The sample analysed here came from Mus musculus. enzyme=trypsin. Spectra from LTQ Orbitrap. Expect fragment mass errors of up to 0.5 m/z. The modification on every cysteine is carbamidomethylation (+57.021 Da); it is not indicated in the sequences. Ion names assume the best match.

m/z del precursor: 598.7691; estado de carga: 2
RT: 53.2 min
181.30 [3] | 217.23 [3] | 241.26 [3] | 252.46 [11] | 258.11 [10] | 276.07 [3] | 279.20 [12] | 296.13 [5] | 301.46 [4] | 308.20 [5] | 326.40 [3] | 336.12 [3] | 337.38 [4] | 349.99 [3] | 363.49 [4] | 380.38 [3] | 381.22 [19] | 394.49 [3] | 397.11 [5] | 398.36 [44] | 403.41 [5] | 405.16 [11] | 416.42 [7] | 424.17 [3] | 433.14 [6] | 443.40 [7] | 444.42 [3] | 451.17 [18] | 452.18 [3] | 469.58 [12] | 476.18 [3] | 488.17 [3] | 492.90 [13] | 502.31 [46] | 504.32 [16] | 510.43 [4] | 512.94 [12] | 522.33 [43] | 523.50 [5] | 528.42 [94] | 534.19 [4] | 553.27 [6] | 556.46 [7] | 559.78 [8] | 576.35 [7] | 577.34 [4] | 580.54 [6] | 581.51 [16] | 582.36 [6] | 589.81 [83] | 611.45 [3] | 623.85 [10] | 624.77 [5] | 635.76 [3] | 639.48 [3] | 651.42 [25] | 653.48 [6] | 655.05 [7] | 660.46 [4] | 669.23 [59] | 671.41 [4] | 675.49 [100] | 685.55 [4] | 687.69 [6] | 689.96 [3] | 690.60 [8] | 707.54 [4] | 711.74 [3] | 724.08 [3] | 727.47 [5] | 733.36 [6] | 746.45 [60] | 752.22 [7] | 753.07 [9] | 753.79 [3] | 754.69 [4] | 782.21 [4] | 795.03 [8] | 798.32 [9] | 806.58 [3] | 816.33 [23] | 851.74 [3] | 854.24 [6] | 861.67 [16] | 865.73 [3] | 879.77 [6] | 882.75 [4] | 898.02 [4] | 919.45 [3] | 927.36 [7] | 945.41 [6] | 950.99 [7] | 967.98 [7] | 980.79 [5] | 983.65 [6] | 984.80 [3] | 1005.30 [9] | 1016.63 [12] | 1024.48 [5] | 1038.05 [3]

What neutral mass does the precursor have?
It is 1195.524 Da, since (m/z − 1.00728) × 2 gives that value.

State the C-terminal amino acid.
The residue is arginine (R).

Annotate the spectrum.
y1 181.30, y2 252.46, y3 381.22, y4 528.42, y5 675.49, y6 746.45, y7 861.67, y8 2+ 512.94, b3 336.12, b4 451.17, b5 522.33, b6 669.23, b7 816.33, b8 945.41, b9 1016.63, y4-H2O 510.43, b5-H2O 504.32, b6-H2O 651.42, b7-H2O 798.32, a3 308.20, p-H2O 2+ 589.81, b4 isotope 452.18, b5 isotope 523.50

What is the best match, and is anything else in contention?
GDYDAFFEAR(+6.02)
Probability: 99%

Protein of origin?
Adapter Sh3bgrl (Sh3bgrl, Q9JJU8), residues 77 to 86.